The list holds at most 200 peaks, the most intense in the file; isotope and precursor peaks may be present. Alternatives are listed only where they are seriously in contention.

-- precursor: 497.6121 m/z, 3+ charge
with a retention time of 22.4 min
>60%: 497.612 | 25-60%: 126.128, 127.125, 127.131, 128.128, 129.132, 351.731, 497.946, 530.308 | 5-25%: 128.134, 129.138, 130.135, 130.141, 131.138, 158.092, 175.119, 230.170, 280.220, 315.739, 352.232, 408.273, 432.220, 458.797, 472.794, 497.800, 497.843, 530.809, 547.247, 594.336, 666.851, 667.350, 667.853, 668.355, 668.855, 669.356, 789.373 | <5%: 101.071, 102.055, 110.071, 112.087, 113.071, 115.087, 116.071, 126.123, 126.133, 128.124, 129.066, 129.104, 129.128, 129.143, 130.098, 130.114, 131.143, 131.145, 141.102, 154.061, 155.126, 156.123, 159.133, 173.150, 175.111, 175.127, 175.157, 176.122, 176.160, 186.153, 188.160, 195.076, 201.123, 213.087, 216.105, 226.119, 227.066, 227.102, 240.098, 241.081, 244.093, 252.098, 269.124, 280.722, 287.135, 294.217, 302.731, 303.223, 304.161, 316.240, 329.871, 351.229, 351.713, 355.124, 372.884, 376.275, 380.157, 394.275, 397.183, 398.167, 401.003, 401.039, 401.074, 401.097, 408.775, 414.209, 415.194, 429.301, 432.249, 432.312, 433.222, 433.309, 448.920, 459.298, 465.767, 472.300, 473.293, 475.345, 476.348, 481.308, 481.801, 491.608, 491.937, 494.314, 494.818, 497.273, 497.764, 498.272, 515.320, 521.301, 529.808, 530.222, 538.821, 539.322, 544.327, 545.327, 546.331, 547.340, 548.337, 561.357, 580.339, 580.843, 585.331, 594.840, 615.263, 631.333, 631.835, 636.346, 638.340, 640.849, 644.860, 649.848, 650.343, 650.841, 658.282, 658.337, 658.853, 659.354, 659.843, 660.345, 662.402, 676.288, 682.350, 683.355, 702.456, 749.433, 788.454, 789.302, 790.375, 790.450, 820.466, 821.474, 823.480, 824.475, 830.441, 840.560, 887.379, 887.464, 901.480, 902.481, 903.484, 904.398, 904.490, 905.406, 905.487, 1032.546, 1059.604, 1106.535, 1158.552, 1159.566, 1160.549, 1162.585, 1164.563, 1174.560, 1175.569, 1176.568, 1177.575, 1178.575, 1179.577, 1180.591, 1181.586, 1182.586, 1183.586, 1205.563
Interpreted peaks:
175.119 y1+
304.161 y2+
432.220 y3+
547.247 y4+
676.288 y5+
789.373 y6+
904.398 y7+
294.217 b1++
702.456 b2+
351.731 b2++
408.273 b3++
472.794 b4++
1059.604 b5+
530.308 b5++
594.336 b6++
658.853 b7++
158.092 y1-NH3+
287.135 y2-NH3+
414.209 y3-H2O+
415.194 y3-NH3+
530.222 y4-NH3+
658.282 y5-H2O+
887.379 y7-NH3+
521.301 b5-H2O++
585.331 b6-H2O++
649.848 b7-H2O++
491.608 prec-H2O+++
491.937 prec-NH3+++
497.612 prec+++
244.093 int DQ
101.071 Imm-Q
102.055 Imm-E
112.087 Imm-R-NH3
230.170 cleaved tag
126.123 tag reporter
126.128 tag reporter
126.133 tag reporter
127.125 tag reporter
127.131 tag reporter
128.124 tag reporter
128.128 tag reporter
128.134 tag reporter
129.128 tag reporter
129.132 tag reporter
129.138 tag reporter
129.143 tag reporter
130.135 tag reporter
130.141 tag reporter
131.138 tag reporter
131.143 tag reporter
131.145 tag reporter
176.122 y1+ M+1
352.232 b2++ M+1
408.775 b3++ M+1
433.222 y3+ M+1
473.293 b4++ M+1
530.809 b5++ M+1
594.840 b6++ M+1
659.354 b7++ M+1
790.375 y6+ M+1
905.406 y7+ M+1
Potential peptides:
1) (tmt)-K(tmt)DLEDQER (confidence 99%)
Mods: a TMT 6/10/11-plex tag on the N-terminus and a TMT 6/10/11-plex tag on K1; Molecular formula: C57[13C]8H109N15[15N]2O22; Calculated mass: 1489.8142 Da; Precursor error: +0.2 ppm; Explained intensity: 66%; Backbone bonds with an ion: 7 of 7; Residues whose order the peaks leave open: none

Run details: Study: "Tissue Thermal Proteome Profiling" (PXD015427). In terms of species, the sample is from Rattus norvegicus. The proteins underwent trypsin digestion. Mass spectrometer: Q Exactive. Fragmentation method: HCD.